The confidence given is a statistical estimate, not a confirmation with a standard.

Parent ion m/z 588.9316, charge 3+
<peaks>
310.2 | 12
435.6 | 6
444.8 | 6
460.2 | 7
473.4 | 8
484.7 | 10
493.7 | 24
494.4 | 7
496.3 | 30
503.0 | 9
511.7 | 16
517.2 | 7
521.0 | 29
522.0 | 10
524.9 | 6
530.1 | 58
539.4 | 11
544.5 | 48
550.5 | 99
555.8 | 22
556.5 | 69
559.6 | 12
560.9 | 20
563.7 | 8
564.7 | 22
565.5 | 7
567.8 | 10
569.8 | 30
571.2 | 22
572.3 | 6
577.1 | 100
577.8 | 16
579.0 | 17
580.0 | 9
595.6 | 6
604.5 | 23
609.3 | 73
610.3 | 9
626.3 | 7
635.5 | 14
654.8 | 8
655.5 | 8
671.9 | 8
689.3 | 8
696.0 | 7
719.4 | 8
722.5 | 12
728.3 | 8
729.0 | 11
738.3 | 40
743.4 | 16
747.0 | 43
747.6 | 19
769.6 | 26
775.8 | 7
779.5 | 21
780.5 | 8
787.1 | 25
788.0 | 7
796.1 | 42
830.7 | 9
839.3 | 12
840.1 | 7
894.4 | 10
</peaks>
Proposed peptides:
1. SSDS(ph)TGKQDGLLWYK: 90%
2. SSDST(ph)GKQDGLLWYK: 5%
Too few site-determining ions to place the modification firmly.
Modifications: phosphorylation on S4
Formula: C74H114N19O29P
Calculated mass: 1763.7767 Da
Intensity explained: 47%
Cleavages seen: 12 of 14
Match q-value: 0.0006
Neutral mass: 1763.773 Da
Assigned peaks under the best match: y2 (310.2), b9-H3PO4^2 (444.8), b5-H3PO4 (460.2), b10-H3PO4^2 (473.4), b9^2 (493.7), y3 (496.3), y8^2 (511.7), b6-H3PO4 (517.2), b11-H3PO4^2 (530.1), prec-H3PO4^3 (556.5), b11^2 (579.0), y10^2 (604.5), y4 (609.3), y4 M+1 (610.3), b12^2 (635.5), y11^2 (654.8), b13-H2O^2 (719.4), y5 (722.5), b13^2 (728.3), y12^2 (738.3), b7 (743.4), y13-H3PO4^2 (747.0), y6 (779.5), y6 M+1 (780.5), y13^2 (796.1), y14^2 (839.3), y7 (894.4)

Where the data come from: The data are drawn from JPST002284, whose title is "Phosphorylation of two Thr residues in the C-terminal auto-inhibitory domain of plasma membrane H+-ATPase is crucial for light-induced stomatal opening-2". Organism(s): Arabidopsis thaliana. Sample conditions: material: guard cell protoplasts; extract: phosphopeptide enrichment (HAMMOC titania). Proteins were cut into peptides with trypsin. Analysis was carried out on LTQ Orbitrap. Fragment m/z values are accurate only to about 0.5.